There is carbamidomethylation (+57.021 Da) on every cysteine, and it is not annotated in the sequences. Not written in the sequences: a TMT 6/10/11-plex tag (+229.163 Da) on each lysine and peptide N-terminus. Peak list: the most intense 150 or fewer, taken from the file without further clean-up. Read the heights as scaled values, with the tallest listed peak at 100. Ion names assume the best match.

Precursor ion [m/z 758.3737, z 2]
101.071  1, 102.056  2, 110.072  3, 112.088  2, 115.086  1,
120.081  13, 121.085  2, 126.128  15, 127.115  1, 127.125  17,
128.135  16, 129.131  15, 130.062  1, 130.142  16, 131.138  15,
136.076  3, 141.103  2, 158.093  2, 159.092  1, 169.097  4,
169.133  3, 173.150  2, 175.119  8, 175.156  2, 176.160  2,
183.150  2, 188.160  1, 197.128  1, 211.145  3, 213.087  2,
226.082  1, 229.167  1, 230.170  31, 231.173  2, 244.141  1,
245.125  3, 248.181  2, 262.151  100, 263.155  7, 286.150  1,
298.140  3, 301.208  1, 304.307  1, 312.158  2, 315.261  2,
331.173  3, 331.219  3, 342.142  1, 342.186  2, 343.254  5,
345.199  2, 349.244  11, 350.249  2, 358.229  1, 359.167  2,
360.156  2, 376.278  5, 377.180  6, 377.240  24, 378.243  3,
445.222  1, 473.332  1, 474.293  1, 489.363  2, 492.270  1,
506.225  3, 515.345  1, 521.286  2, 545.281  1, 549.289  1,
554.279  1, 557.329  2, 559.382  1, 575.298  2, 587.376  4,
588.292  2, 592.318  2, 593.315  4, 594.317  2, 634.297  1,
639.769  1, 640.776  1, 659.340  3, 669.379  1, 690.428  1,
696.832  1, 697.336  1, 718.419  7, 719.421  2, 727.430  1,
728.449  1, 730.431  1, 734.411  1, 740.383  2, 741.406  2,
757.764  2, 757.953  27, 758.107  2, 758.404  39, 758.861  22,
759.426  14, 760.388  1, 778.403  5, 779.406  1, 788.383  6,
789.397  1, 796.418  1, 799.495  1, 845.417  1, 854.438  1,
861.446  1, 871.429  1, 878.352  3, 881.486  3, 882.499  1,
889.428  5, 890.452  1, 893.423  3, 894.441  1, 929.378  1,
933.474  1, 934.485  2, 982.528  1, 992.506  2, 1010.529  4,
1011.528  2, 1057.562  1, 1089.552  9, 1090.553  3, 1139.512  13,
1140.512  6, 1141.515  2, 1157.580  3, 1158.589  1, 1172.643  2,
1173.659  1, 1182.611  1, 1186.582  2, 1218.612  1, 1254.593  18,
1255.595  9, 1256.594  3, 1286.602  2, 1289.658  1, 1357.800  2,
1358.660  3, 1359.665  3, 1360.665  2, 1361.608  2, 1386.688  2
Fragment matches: [(102.056, "Imm-E"), (112.088, "Imm-R-NH3"), (120.081, "Imm-F"), (121.085, "Imm-F isotope"), (126.128, "reporter"), (127.125, "reporter"), (128.135, "reporter"), (129.131, "reporter"), (130.142, "reporter"), (131.138, "reporter"), (136.076, "Imm-Y"), (158.093, "y1-NH3"), (175.119, "y1"), (183.150, "internal PL-CO"), (211.145, "internal PL"), (230.170, "tag ion"), (231.173, "tag ion isotope"), (244.141, "y2-H2O"), (245.125, "y2-NH3"), (262.151, "y2"), (263.155, "y2 isotope"), (342.186, "internal PLM"), (349.244, "a1"), (350.249, "a1 isotope"), (359.167, "y3-H2O"), (360.156, "y3-NH3"), (377.180, "y3"), (377.240, "b1"), (378.243, "b1 isotope"), (474.293, "b2"), (506.225, "y4"), (559.382, "a3"), (587.376, "b3"), (634.297, "internal PLMYE"), (690.428, "a4"), (718.419, "b4"), (719.421, "b4 isotope"), (881.486, "b5"), (929.378, "y7"), (982.528, "a6"), (992.506, "b6-H2O"), (1010.529, "b6"), (1011.528, "b6 isotope"), (1139.512, "y9"), (1140.512, "y9 isotope"), (1141.515, "y9 2nd isotope"), (1254.593, "b8"), (1255.595, "b8 isotope"), (1256.594, "b8 2nd isotope")]
Suggested sequence: FPLMYEEN[+0.9840]SR, 99%
Precursor mass error: +3.3 ppm; Share of listed intensity explained: 59%; Backbone bonds with an ion: 9 of 9; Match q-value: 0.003; Measured neutral mass: 1514.733 Da; Residues the ladder does not order: none

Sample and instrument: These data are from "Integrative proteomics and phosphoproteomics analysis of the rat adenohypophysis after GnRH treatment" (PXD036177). Sampled organism(s): Rattus norvegicus. Experimental condition: material: adenohypophysis; multiplexed conditions: negative control and GnRH (gonadorelin) treated. The proteins underwent trypsin digestion. The mass spectrometer used was Q Exactive HF, with HCD as the fragmentation method.